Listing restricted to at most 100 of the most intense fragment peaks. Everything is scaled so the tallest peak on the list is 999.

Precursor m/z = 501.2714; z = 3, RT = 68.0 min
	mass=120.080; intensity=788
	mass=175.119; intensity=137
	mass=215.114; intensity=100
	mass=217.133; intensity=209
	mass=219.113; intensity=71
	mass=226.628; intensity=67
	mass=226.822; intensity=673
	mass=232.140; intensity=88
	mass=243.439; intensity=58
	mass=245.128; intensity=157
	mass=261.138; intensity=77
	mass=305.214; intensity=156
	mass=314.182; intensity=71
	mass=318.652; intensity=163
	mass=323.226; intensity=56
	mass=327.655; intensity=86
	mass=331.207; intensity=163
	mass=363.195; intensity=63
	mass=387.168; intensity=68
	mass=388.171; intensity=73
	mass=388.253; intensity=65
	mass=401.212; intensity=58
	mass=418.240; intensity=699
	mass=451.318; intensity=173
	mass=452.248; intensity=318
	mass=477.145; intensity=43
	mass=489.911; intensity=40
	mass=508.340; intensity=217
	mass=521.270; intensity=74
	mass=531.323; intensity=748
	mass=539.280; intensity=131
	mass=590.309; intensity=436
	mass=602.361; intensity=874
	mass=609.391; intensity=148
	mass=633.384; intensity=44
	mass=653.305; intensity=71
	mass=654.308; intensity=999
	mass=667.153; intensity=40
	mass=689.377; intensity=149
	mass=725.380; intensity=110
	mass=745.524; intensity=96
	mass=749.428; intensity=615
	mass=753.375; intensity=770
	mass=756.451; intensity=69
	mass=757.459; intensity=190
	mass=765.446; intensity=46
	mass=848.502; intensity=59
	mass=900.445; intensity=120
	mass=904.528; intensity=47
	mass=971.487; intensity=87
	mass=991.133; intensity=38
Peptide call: [TMTpro]-M[Oxidation]SDVFALSVGR [99%]
PTMs: a TMTpro tag on the N-terminus and oxidation on M1; Molecular formula: C59[13C]7H109N15[15N]2O20S; Theoretical neutral mass: 1500.7931 Da; Cleavages seen: 10 of 10; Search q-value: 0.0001; Source protein: Porin (Bd0459, Q6MQK7); Residues: 96-106; Protein's organism: Bdellovibrio bacteriovorus; Measured neutral mass: 1500.792 Da; Residues whose order the peaks leave open: none
Labelled peaks:
175.119  y1
232.140  y2
331.207  y3
418.240  y4
531.323  y5
602.361  y6
749.428  y7
848.502  y8
452.248  b1
539.280  b2
654.308  b3
753.375  b4
900.445  b5
971.487  b6
215.114  y2-17
314.182  y3-17
401.212  y4-17
521.270  b2-18
590.309  b3-64
689.377  b4-64
725.380  a4
219.113  int(FA)
120.080  imm. F
305.214  tag ion

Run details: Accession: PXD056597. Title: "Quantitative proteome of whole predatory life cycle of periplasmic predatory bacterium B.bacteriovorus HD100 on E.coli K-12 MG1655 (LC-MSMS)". Sample origin: Bdellovibrio bacteriovorus HD100. Recorded for this sample: strain: HD100 and K-12 MG1655; material: cell pellet; genotype: wild type; medium: Ca/HEPES buffer. The enzyme used for digestion was trypsin. The mass spectrometer was Orbitrap Fusion Lumos.